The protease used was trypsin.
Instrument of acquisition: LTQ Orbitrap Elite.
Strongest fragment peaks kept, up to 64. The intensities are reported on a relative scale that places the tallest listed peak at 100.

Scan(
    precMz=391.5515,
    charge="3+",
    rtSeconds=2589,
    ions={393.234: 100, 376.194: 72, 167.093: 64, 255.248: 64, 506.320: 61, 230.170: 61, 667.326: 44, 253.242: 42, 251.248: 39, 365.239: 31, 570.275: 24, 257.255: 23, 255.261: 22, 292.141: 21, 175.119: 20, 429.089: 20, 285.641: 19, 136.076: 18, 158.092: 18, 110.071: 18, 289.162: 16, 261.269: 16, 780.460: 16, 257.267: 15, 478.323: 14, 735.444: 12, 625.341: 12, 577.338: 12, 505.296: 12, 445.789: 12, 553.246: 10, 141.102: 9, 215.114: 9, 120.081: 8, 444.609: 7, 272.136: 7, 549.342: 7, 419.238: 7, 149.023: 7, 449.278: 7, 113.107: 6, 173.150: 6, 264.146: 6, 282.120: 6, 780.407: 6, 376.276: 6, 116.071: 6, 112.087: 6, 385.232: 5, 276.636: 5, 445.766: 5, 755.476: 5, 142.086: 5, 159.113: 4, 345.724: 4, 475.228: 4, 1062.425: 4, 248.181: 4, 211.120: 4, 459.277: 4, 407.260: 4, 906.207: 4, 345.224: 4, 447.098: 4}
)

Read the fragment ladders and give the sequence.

A neutral mass of 1171.633 Da follows from the precursor at m/z 391.5515 with charge 3+.

The y series goes from the C-terminus, and its starting value is water plus a proton (19.018):
y1 175.119: +156.101 = R
y ion 289.162: +114.043 = a gap consistent with N, or G + G
y ion 376.194: +87.032 = S
y ion 570.275: +194.081 = H(+57.02)
y ion 667.326: +97.051 = P
y ion 780.407: +113.081 = L/I
MH+ - last y ion: 392.23 = Y with the terminal +229.16

b-ion series, N-terminus onward, starting at 1.007 (a proton):
b1 393.234: +392.227 = Y with the terminal +229.16
b2 506.320: +113.086 = L/I

What the steps support is [+229.1629]-YLPH[+57.0215]S{114.043}R; they leave the rest open. L stands for leucine or isoleucine, which have the same mass.

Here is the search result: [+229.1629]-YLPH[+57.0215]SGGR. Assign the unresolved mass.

GG weighs 114.043, for the gap of 114.043.
The whole peptide comes to 1171.630 Da, against 1171.633 measured.

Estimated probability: 90%
Annotated peaks:
393.234,b1
376.194,y4
506.320,b2
230.170,tag ion
667.326,y6
365.239,a1
570.275,y5
292.141,internal-PH[+57.0215]
175.119,y1
285.641,y5²⁺
136.076,Imm-Y
158.092,y1-NH3
110.071,Imm-H
289.162,y3
478.323,a2
553.246,y5-NH3
215.114,y2-NH3
272.136,y3-NH3
264.146,internal-PH[+57.0215]-CO
282.120,internal-H[+57.0215]S
780.407,y7
112.087,Imm-R-NH3
276.636,y5-H2O²⁺